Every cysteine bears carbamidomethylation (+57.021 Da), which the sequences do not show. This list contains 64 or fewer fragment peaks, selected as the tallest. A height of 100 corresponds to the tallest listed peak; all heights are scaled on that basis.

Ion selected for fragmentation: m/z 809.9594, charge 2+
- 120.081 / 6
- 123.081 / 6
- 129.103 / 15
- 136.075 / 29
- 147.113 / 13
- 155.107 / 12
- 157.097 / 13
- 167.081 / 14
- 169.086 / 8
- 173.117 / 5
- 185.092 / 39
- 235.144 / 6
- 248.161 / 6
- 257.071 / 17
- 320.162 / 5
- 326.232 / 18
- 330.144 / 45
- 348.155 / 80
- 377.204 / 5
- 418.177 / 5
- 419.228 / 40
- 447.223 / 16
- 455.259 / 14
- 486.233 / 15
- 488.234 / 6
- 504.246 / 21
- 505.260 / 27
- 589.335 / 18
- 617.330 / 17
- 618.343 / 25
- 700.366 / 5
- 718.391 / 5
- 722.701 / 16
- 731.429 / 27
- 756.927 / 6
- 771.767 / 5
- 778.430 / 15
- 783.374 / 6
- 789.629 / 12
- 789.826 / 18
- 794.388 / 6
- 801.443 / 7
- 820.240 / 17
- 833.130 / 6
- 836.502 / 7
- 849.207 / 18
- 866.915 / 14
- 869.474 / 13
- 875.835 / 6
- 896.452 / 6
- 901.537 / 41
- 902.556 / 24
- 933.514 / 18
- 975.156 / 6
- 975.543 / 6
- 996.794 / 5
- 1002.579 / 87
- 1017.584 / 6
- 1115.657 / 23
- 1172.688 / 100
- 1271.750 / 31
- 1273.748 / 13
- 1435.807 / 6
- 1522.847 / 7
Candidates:
1. PSYVGITGILLQETK (99%)
Elemental formula: C74H123N17O23 | Calculated monoisotopic mass: 1617.8978 Da | Precursor mass error: +4.0 ppm | Share of listed intensity explained: 68% | Bond coverage: 12 of 14 | From protein: Ribonuclease P protein subunit p29 (POP4, O95707) | Protein positions: 148-162
What each peak is:
- 120.081 / 6 n/a
- 123.081 / 6 n/a
- 129.103 / 15 y1-H2O
- 136.075 / 29 imm. Y
- 147.113 / 13 y1
- 155.107 / 12 n/a
- 157.097 / 13 a2
- 167.081 / 14 b2-H2O
- 169.086 / 8 n/a
- 173.117 / 5 n/a
- 185.092 / 39 b2
- 235.144 / 6 n/a
- 248.161 / 6 y2
- 257.071 / 17 n/a
- 320.162 / 5 a3
- 326.232 / 18 n/a
- 330.144 / 45 b3-H2O
- 348.155 / 80 b3
- 377.204 / 5 y3
- 418.177 / 5 n/a
- 419.228 / 40 a4
- 447.223 / 16 b4
- 455.259 / 14 n/a
- 486.233 / 15 b5-H2O
- 488.234 / 6 y4-NH3
- 504.246 / 21 b5
- 505.260 / 27 y4
- 589.335 / 18 a6
- 617.330 / 17 b6
- 618.343 / 25 y5
- 700.366 / 5 b7-H2O
- 718.391 / 5 n/a
- 722.701 / 16 n/a
- 731.429 / 27 y6
- 756.927 / 6 n/a
- 771.767 / 5 n/a
- 778.430 / 15 n/a
- 783.374 / 6 n/a
- 789.629 / 12 n/a
- 789.826 / 18 n/a
- 794.388 / 6 n/a
- 801.443 / 7 parent-NH3(2+)
- 820.240 / 17 n/a
- 833.130 / 6 n/a
- 836.502 / 7 n/a
- 849.207 / 18 n/a
- 866.915 / 14 n/a
- 869.474 / 13 n/a
- 875.835 / 6 n/a
- 896.452 / 6 n/a
- 901.537 / 41 y8
- 902.556 / 24 n/a
- 933.514 / 18 n/a
- 975.156 / 6 n/a
- 975.543 / 6 n/a
- 996.794 / 5 n/a
- 1002.579 / 87 y9
- 1017.584 / 6 n/a
- 1115.657 / 23 y10
- 1172.688 / 100 y11
- 1271.750 / 31 y12
- 1273.748 / 13 n/a
- 1435.807 / 6 n/a
- 1522.847 / 7 n/a

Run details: The specimen is from Homo sapiens. Conditions of this sample: run type: fraction series; strain: HEK293; material: cells; fraction: 16. Fragmentation used: HCD.